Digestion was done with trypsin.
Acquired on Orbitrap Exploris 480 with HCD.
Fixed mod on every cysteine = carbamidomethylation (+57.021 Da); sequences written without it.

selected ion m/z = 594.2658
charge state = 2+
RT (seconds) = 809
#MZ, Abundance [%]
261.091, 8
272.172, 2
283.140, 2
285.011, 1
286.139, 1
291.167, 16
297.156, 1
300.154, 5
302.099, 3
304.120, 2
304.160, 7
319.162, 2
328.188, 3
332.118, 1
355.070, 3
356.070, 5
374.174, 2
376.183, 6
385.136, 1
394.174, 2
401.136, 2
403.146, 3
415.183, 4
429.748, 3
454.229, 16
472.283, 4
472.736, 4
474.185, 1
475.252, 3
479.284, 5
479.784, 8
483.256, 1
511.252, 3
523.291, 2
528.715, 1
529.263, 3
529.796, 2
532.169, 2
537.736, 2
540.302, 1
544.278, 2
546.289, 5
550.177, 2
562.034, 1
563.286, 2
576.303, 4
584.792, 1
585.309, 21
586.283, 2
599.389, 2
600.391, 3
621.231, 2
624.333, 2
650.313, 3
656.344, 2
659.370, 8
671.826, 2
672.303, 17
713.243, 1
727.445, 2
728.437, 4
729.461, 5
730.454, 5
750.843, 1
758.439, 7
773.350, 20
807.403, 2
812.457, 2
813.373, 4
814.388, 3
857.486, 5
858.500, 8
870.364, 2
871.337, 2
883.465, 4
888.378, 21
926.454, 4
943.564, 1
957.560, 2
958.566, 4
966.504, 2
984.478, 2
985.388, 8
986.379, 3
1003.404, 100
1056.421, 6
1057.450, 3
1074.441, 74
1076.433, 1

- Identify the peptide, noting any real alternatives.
  IADDTSMYSGK
ID confidence: 99%
Next best: none

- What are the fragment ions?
  y3: 291.167
b3: 300.154
internal ADD: 302.099
internal ADDT: 403.146
b4: 415.183
y4: 454.229
y10-H2O++: 528.715
y6: 672.303
y7: 773.350
y8-H2O: 870.364
y8: 888.378
y9-H2O: 985.388
y9-NH3: 986.379
y9: 1003.404
y10-H2O: 1056.421
y10: 1074.441